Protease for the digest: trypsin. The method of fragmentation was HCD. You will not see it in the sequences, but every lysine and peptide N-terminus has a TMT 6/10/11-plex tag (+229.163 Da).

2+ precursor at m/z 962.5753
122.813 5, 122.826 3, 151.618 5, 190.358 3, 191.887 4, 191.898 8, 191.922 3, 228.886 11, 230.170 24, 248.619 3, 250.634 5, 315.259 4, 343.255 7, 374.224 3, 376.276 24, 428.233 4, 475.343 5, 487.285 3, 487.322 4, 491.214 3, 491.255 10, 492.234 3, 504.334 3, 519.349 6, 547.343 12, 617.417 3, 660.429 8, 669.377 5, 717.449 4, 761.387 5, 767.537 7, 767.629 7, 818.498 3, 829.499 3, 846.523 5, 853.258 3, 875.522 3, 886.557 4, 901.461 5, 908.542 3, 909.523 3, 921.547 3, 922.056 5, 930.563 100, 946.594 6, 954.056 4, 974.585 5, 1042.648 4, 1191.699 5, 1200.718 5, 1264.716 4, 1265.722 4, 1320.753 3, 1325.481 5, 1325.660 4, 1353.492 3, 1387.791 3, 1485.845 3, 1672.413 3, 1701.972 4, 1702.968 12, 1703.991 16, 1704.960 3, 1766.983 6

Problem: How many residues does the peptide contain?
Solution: Length: 15 residues.

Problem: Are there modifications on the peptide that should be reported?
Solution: Yes: oxidation on M9.

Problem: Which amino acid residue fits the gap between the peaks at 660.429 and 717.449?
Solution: A gap of 57.020 fits glycine (G), residue mass 57.021.

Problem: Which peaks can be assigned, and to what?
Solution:
376.28	y1+ +K
475.34	y2+ +V
1264.72	y11+
343.26	b1+ +L
547.34	b3+ +GF
660.43	b4+ +I
717.45	b5+ +G
818.50	b6+ +T
875.52	b7+ +G
974.59	b8+ +V
886.56	y7-CH4SO+
1042.65	y9-CH4SO+
1200.72	y11-CH4SO+
315.26	a1+
519.35	a3+
946.59	a8+
954.06	p-NH3++
230.17	tag ion
1265.72	y11+ iso1

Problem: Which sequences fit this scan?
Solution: LGFIGTGVM[Oxidation]GTGIVK (near certain)

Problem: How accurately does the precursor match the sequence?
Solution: The error is +4.8 ppm, given a calculated m/z of 962.5707.